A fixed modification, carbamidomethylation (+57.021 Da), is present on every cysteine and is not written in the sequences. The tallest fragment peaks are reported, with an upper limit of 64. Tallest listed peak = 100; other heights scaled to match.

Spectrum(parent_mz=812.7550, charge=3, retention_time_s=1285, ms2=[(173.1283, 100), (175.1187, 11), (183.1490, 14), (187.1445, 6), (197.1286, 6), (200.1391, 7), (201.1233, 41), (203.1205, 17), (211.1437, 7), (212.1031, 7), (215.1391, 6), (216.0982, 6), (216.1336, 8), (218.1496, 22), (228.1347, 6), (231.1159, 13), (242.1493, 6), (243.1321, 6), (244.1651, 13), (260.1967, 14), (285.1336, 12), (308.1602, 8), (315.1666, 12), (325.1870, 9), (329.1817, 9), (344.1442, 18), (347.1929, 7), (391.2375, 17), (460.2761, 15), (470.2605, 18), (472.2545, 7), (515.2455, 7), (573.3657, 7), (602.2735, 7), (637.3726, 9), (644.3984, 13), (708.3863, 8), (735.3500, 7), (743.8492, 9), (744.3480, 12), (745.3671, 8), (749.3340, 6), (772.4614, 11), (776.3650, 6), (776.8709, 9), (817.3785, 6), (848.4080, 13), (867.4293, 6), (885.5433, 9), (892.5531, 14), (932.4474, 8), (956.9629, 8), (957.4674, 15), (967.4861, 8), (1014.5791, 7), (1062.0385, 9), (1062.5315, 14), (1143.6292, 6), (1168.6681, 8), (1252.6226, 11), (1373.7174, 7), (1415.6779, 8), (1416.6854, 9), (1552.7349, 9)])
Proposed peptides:
1) VMFHSFVSKTEEELQAILEAK [99%]
Chemical formula: C110H174N26O34S; Theoretical neutral mass: 2435.2406 Da; Precursor mass error: +1.0 ppm; Backbone bonds with an ion: 15 of 20; Measured neutral mass: 2435.243 Da
Marked peaks:
y2-H2O+: 200.1391
y2-NH3+: 201.1233
a2+: 203.1205
y2+: 218.1496
b2+: 231.1159
y3-H2O+: 329.1817
y3+: 347.1929
y4+: 460.2761
b4+: 515.2455
y5+: 573.3657
b5+: 602.2735
y6+: 644.3984
b6+: 749.3340
y7+: 772.4614
b13++: 776.3650
b13++ M+1: 776.8709
b7+: 848.4080
y8+: 885.5433
b16++: 932.4474
y9+: 1014.5791
y10+: 1143.6292
y12+: 1373.7174
Looks chimeric with: SINPLGGFVHYGEVTNDFVMLK, charge 3, m/z 813.08; its peaks: y2+ 260.1967, b3+ 315.1666, y3+ 391.2375, y5+ 637.3726, y8+ 967.4861, y11+ 1252.6226

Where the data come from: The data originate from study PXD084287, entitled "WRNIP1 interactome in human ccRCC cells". The sample originates from Homo sapiens. For digestion, trypsin was used. How were the spectra acquired? On Q Exactive HF, using HCD.